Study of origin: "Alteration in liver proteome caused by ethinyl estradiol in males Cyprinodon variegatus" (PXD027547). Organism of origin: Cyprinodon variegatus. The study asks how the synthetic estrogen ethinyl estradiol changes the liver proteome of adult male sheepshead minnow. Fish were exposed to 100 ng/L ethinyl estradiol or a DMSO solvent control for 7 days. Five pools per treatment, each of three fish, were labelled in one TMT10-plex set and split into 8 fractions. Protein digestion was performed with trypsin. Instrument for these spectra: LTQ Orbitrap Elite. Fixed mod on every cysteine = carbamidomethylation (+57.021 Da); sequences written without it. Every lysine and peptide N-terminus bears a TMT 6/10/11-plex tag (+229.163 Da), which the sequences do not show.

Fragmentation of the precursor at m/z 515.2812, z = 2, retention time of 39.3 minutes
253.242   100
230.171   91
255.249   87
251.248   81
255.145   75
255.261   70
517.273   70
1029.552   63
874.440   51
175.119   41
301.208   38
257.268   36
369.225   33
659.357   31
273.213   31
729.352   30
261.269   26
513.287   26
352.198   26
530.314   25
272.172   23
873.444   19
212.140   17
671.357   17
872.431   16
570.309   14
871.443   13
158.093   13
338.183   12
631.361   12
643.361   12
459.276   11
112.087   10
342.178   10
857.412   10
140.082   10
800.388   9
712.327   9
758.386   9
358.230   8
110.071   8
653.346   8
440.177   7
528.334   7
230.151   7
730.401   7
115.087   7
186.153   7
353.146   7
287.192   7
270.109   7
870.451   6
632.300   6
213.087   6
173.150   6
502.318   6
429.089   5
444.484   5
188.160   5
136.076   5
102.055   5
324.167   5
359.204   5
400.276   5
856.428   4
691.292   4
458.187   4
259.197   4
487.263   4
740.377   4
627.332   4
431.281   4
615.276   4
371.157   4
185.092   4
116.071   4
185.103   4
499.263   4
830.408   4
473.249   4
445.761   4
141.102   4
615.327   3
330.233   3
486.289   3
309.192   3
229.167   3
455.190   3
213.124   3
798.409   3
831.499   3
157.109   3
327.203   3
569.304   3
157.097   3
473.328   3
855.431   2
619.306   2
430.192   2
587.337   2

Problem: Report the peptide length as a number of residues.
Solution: Residues: 8.

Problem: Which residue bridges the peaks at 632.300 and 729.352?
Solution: Here the gap is 97.052, a match for proline (P) with its residue mass of 97.053.

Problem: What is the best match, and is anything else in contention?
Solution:
1. APDGTSPR, 99%

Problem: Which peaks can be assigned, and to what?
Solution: 175.12 is y1, 272.17 is y2, 359.20 is y3, 517.27 is y5, 632.30 is y6, 729.35 is y7, 301.21 is b1, 513.29 is b3, 570.31 is b4, 671.36 is b5, 758.39 is b6, 157.11 is y1-H2O, 158.09 is y1-NH3, 255.15 is y2-NH3, 342.18 is y3-NH3, 499.26 is y5-H2O, 615.28 is y6-NH3, 712.33 is y7-NH3, 653.35 is b5-H2O, 740.38 is b6-H2O, 273.21 is a1, 643.36 is a5, 1029.55 is precursor, 270.11 is int PDG, 371.16 is int PDGT, 458.19 is int PDGTS, 112.09 is R-NH3 immonium, 230.17 is whole tag

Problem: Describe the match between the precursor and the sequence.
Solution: Computed m/z 515.2800, giving +2.4 ppm error.